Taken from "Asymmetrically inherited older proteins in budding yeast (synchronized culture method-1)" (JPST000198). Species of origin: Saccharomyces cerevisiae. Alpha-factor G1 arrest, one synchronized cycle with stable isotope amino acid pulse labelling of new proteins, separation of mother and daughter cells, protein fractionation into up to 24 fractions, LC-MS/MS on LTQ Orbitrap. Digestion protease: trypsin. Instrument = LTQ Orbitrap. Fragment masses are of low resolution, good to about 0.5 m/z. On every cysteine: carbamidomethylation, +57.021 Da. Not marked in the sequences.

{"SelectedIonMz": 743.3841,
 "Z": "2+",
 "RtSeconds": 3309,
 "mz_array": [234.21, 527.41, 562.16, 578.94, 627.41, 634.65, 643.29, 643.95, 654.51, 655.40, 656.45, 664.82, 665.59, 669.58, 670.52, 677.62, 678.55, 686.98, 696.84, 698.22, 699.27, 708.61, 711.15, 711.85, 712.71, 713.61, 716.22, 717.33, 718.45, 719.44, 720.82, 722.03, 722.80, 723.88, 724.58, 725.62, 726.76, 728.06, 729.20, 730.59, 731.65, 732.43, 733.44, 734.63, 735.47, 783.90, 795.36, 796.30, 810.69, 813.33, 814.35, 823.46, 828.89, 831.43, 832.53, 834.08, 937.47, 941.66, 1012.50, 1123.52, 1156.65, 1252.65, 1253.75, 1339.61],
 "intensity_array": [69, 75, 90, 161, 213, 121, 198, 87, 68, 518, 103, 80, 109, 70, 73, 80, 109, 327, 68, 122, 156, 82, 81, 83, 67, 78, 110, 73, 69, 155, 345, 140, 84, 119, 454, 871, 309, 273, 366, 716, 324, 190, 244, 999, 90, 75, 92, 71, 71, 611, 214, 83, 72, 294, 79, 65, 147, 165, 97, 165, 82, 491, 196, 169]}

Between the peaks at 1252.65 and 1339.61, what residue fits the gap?
The gap equals 86.96 and corresponds to serine (S), which has a residue mass of 87.03.

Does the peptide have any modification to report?
No reportable modification.

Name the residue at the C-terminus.
Lysine [K].

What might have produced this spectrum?
ISEGSAKPTFSFSK
Certainty: very high, 99%

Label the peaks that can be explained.
234.21 y2 | 716.22 y6 | 813.33 y7 | 941.66 y8 | 1012.50 y9 | 1156.65 y11 | 578.94 y11^2 | 643.29 y12^2 | 686.98 y13^2 | 1252.65 b12 | 1339.61 b13 | 670.52 b13^2 | 699.27 y6-NH3 | 795.36 y7-H2O | 527.41 b6-H2O | 655.40 b7-H2O | 734.63 precursor-H2O^2 | 656.45 b7-H2O+i | 814.35 y7+i | 1253.75 b12+i

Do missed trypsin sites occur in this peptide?
None.